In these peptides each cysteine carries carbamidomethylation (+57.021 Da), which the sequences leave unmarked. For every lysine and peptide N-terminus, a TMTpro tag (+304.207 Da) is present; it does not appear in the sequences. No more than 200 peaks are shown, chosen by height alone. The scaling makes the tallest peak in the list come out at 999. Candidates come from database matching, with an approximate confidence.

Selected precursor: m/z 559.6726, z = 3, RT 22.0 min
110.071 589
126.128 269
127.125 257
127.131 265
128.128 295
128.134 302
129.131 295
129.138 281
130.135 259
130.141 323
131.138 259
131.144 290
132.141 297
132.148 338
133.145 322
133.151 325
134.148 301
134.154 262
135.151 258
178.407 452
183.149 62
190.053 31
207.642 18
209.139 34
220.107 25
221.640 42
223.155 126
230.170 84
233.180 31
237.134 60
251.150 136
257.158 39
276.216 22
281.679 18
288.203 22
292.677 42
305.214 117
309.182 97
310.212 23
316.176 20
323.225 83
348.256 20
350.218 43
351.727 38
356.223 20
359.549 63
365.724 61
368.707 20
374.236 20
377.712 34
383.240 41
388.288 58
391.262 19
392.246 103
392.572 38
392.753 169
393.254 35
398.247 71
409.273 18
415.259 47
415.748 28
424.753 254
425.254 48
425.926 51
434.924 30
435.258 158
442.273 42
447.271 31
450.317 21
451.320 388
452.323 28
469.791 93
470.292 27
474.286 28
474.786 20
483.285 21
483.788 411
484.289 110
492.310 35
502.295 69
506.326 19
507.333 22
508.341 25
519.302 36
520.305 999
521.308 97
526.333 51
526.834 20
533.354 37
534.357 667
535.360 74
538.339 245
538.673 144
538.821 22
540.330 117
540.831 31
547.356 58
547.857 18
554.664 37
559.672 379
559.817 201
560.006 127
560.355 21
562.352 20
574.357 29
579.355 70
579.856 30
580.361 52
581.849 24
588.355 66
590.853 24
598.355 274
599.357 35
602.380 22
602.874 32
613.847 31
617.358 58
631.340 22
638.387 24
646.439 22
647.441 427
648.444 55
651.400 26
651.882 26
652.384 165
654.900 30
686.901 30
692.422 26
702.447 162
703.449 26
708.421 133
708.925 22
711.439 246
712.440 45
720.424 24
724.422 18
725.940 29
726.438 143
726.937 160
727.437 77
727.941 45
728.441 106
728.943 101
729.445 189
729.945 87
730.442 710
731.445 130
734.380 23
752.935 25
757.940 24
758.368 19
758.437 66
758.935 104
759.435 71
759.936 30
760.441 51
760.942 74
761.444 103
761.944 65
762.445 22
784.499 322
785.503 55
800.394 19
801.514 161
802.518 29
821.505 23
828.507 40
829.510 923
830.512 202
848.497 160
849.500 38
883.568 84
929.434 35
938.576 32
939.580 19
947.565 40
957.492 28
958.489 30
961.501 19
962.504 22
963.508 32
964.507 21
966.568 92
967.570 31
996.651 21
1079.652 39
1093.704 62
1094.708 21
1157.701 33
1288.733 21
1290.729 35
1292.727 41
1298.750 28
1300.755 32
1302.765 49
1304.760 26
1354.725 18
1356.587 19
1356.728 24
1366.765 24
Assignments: 451.320 is y_1, 598.355 is y_2, 711.439 is y_3, 356.223 is y_3++, 848.497 is y_4, 424.753 is y_4++, 947.565 is y_5, 474.286 is y_5++, 1157.701 is y_7, 579.355 is y_7++, 392.246 is b_1, 520.305 is b_2, 617.358 is b_3, 730.442 is b_4, 829.510 is b_5, 966.568 is b_6, 483.788 is b_6++, 1079.652 is b_7, 540.330 is b_7++, 613.847 is b_8++, 534.357 is y_2-CH4SO, 647.441 is y_3-CH4SO, 784.499 is y_4-CH4SO, 392.753 is y_4-CH4SO++, 883.568 is y_5-CH4SO, 996.651 is y_6-CH4SO, 1093.704 is y_7-CH4SO, 547.356 is y_7-CH4SO++, 502.295 is b_2-H2O, 492.310 is a_2, 702.447 is a_4, 801.514 is a_5, 938.576 is a_6, 538.339 is precursor-CH4SO+++, 559.672 is precursor+++, 209.139 is internal VH-CO, 223.155 is internal HL-CO, 237.134 is internal VH, 251.150 is internal HL, 310.212 is internal PLV, 350.218 is internal LVH, 447.271 is internal PLVH, 560.355 is internal PLVHL, 110.071 is H immonium, 305.214 is cleaved tag, 126.128 is reporter ion, 127.125 is reporter ion, 127.131 is reporter ion, 128.128 is reporter ion, 128.134 is reporter ion, 129.131 is reporter ion, 129.138 is reporter ion, 130.135 is reporter ion, 130.141 is reporter ion, 131.138 is reporter ion, 131.144 is reporter ion, 132.141 is reporter ion, 132.148 is reporter ion, 133.145 is reporter ion, 133.151 is reporter ion, 134.148 is reporter ion, 134.154 is reporter ion, 135.151 is reporter ion, 393.254 is y_4-CH4SO++ 13C, 425.254 is y_4++ 13C, 452.323 is y_1 13C, 474.786 is y_5++ 13C, 484.289 is b_6++ 13C, 521.308 is b_2 13C, 535.360 is y_2-CH4SO 13C, 538.673 is precursor-CH4SO+++ 13C, 540.831 is b_7++ 13C, 547.857 is y_7-CH4SO++ 13C, 560.006 is precursor+++ 13C, 579.856 is y_7++ 13C, 599.357 is y_2 13C, 648.444 is y_3-CH4SO 13C, 703.449 is a_4 13C, 712.440 is y_3 13C, 731.445 is b_4 13C, 785.503 is y_4-CH4SO 13C, 802.518 is a_5 13C, 830.512 is b_5 13C, 849.500 is y_4 13C, 939.580 is a_6 13C, 967.570 is b_6 13C, 1094.708 is y_7-CH4SO 13C
Proposed sequence: SQPLVHLM[+15.9949]K
Confidence in the match: 99%
Mods: oxidation on M8 | Elemental formula: C63[13C]14H131N15[15N]4O19S | Calculated monoisotopic mass: 1675.9940 Da | Precursor error: +1.1 ppm | Cleavages seen: 8 of 8 | Precursor neutral mass: 1675.996 Da

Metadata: The biological source of the sample is Homo sapiens. Protease used: trypsin. Setup: Orbitrap Fusion Lumos, HCD.